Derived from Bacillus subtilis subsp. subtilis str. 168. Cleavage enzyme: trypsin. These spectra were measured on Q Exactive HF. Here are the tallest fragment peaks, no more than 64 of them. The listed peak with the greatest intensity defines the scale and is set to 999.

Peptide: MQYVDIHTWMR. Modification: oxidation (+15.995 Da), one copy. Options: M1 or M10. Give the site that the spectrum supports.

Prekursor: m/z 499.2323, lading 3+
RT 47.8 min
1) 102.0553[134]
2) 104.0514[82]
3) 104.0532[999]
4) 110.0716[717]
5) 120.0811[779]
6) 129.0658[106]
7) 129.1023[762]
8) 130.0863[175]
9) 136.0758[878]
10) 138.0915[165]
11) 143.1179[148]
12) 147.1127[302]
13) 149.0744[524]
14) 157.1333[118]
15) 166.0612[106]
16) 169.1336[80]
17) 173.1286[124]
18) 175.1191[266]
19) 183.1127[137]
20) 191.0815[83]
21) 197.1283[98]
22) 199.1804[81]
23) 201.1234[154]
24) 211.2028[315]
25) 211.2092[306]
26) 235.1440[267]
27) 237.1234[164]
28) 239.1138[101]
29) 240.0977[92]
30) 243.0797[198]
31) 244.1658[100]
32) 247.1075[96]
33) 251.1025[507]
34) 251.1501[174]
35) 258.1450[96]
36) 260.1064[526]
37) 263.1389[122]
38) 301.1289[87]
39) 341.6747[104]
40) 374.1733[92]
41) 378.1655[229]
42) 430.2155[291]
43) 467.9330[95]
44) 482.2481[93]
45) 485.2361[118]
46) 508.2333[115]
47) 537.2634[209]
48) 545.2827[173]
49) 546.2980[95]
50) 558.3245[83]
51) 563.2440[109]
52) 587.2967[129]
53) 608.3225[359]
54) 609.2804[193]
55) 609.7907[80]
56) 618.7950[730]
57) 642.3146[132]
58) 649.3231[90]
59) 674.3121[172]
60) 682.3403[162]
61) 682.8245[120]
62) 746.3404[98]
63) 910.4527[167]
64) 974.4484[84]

Modification site M10, peptide MQYVDIHTWM(ox)R. Take b2 at 260.1064, y6²⁺ at 430.2155 and y9²⁺ at 618.7950: this evidence fits M10 and not M1.

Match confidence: confident, 98%
Identified fragments: y1 175.1191 | y3 508.2333 | y4 609.2804 | y5 746.3404 | y6²⁺ 430.2155 | y7 974.4484 | y8²⁺ 537.2634 | y9²⁺ 618.7950 | y10²⁺ 682.8245 | b2 260.1064 | y4-CH4SO 545.2827 | y5-CH4SO 682.3403 | y7-CH4SO 910.4527 | y9-H2O²⁺ 609.7907 | y10-NH3²⁺ 674.3121 | b2-NH3 243.0797 | YVD internal 378.1655 | immonium M 104.0532 | immonium H 110.0716 | immonium Y 136.0758